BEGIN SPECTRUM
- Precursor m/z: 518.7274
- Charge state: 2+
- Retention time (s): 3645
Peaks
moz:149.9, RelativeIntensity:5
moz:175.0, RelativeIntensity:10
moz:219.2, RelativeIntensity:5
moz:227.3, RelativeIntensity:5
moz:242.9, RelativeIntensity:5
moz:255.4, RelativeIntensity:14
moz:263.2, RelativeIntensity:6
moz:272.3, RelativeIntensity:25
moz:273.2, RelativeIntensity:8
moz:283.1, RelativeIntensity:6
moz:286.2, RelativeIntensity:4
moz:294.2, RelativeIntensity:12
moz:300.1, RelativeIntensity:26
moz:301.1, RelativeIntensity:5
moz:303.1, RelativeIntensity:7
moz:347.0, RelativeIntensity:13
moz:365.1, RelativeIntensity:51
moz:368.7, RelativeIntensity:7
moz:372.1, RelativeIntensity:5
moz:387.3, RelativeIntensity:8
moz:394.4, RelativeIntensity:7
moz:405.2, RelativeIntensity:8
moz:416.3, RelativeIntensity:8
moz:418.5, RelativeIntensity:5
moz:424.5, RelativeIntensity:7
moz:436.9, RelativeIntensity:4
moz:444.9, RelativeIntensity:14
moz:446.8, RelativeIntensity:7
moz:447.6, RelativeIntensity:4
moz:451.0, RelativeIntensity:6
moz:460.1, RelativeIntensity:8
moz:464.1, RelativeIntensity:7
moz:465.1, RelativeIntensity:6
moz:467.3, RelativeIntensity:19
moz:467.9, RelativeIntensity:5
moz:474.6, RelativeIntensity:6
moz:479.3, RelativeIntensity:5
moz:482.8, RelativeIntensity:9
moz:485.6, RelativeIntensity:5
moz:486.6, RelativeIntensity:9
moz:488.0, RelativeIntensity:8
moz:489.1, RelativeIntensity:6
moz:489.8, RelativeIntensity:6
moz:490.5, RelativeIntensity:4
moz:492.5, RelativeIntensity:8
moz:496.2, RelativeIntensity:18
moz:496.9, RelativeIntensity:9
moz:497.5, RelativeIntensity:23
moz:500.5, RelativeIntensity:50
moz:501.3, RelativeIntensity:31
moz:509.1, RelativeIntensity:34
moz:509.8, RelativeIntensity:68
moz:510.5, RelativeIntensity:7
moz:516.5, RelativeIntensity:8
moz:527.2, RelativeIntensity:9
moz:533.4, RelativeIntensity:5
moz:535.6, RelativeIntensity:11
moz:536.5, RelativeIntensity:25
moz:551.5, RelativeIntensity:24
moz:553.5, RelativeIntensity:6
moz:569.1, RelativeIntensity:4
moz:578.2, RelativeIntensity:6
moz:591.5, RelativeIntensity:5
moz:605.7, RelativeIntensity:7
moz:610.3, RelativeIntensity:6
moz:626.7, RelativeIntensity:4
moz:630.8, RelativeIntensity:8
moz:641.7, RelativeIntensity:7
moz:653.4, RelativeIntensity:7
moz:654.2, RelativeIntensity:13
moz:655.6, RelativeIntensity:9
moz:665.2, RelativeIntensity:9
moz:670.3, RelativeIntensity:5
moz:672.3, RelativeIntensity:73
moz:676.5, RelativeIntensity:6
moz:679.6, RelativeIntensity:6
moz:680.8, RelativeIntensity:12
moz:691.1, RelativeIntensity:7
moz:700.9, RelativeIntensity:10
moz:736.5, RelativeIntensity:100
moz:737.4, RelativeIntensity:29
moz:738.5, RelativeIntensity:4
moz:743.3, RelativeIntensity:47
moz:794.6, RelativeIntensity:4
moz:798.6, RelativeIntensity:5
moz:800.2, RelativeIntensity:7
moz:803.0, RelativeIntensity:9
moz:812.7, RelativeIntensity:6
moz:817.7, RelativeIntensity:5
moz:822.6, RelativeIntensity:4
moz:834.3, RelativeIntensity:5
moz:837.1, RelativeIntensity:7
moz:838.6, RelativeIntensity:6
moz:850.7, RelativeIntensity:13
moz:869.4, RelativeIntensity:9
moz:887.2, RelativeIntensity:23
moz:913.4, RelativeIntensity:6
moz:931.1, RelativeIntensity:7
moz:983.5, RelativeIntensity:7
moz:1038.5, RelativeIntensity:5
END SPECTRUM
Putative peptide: ELENWAGSM, probability 0.99
Chemical formula: C44H65N11O16S | Theoretical neutral mass: 1035.4331 Da | Error: +6.8 ppm | Explained intensity: 26% | Species: Homo sapiens | Neutral mass: 1035.440 Da
Peak identities:
- 672.3: b5
- 509.8: precursor-H2O++
- 365.1: y4
- 743.3: b6
- 887.2: b8
- 654.2: b5-H2O
- 347.0: y4-H2O
- 294.2: y3
- 665.2: y6
- 869.4: b8-H2O
- 372.1: b3

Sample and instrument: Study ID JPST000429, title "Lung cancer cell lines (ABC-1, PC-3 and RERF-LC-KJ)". The sample was obtained from Homo sapiens. Conditions of this sample: strain: ABC-1; material: cells; health: lung adenocarcinoma. The enzyme used for digestion was trypsin. Peptides were fragmented with CID and the spectra were recorded on LTQ Orbitrap. Fragment m/z values are accurate only to about 0.5.